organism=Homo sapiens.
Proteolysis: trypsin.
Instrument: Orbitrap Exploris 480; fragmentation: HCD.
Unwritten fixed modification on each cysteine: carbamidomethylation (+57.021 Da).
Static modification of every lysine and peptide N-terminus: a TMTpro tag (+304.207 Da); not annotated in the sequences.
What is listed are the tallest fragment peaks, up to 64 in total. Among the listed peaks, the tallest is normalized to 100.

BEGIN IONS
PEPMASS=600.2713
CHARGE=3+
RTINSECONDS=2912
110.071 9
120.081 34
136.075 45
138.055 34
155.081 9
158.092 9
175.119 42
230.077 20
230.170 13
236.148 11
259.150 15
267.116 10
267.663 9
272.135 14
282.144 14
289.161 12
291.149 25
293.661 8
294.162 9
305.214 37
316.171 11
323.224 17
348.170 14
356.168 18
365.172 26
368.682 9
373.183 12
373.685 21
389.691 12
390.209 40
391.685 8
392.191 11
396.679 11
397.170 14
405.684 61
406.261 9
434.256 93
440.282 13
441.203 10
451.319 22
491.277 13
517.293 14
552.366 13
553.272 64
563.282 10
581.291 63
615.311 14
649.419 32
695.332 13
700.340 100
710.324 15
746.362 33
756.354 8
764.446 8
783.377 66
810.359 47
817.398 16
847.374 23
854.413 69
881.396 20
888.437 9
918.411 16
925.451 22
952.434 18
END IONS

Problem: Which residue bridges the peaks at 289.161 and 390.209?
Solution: With a residue mass of 101.048, threonine (T) matches the gap of 101.048.

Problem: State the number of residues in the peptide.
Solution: It has 12 residues.

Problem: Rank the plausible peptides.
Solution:
- EM[Oxidation]NDAAM[Oxidation]FYTNR (prob. 99%)

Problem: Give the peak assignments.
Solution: 120.081 (imm F); 136.075 (imm Y); 158.092 (y1-NH3); 175.119 (y1); 230.077 (internal ND); 272.135 (y2-NH3); 289.161 (y2); 305.214 (cleaved tag); 373.183 (y3-NH3); 390.209 (y3); 406.261 (a1); 434.256 (b1); 517.293 (b2-CH4SO); 553.272 (y4); 563.282 (b2-H2O); 581.291 (b2); 695.332 (b3); 700.340 (y5); 746.362 (b4-CH4SO); 783.377 (y6-CH4SO); 810.359 (b4); 817.398 (b5-CH4SO); 847.374 (y6); 854.413 (y7-CH4SO); 881.396 (b5); 888.437 (b6-CH4SO); 918.411 (y7); 925.451 (y8-CH4SO); 952.434 (b6)

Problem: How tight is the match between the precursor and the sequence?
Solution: Against the calculated m/z of 600.2735, the error is -3.7 ppm.

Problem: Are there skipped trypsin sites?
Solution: Missed cleavages: none.

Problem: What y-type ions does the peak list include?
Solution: y1, y2, y3, y4, y5, y6 and y7.